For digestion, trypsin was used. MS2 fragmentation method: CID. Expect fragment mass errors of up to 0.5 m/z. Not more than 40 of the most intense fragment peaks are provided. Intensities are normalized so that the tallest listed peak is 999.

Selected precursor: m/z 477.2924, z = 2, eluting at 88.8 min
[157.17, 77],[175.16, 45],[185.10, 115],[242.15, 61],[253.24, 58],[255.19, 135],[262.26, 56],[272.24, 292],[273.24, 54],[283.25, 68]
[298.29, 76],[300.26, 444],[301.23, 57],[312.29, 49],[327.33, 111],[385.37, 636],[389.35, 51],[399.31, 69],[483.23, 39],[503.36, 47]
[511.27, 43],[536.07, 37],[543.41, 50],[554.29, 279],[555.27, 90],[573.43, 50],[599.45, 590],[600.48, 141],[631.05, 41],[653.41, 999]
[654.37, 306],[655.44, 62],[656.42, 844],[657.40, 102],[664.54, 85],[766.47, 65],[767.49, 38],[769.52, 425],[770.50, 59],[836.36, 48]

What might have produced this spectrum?
ALIGPIVDR
Confidence in the match: 0.99

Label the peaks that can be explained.
175.16 -> y(1) +R; 389.35 -> y(3) +VD; 599.45 -> y(5) +PI; 300.26 -> y(5)++; 656.42 -> y(6) +G; 769.52 -> y(7) +I; 385.37 -> y(7)++; 185.10 -> b(2) +AL; 298.29 -> b(3) +I; 664.54 -> b(7); 272.24 -> y(2)-H2O; 327.33 -> a(4); 600.48 -> y(5) M+1; 657.40 -> y(6) M+1; 770.50 -> y(7) M+1